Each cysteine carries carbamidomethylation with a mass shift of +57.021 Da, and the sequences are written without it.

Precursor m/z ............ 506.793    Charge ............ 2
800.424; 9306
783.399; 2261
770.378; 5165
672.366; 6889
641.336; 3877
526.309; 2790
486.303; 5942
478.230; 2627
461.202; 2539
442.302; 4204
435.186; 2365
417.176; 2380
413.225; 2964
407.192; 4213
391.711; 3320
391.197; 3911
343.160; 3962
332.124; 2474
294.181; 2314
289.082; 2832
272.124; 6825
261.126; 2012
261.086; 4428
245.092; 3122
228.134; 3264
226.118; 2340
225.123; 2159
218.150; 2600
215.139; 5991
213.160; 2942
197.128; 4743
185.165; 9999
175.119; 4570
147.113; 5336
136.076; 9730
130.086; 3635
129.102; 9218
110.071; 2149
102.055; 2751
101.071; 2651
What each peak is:
175.119 → y1 +R
486.303 → y4 +PIT
672.366 → y6 +GE
800.424 → y7 +Q
213.160 → b2 +VI
783.399 → y7-NH3
391.711 → y7-H2O(2+)
185.165 → a2
101.071 → Q immonium
102.055 → E immonium
Match: VIQGEPITR (0.50); else VIQGEPLTR (0.50)
The sequence fits with Ile and with Leu.
Neutral mass: 1011.571 Da

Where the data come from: The sample is from Xenopus laevis. Recorded for this sample: material: calvaria bone (frontoparietal); time: stage NF60 (metamorphic tadpole). Protease for the digest: trypsin. Instrument and fragmentation method: Q Exactive HF-X, HCD.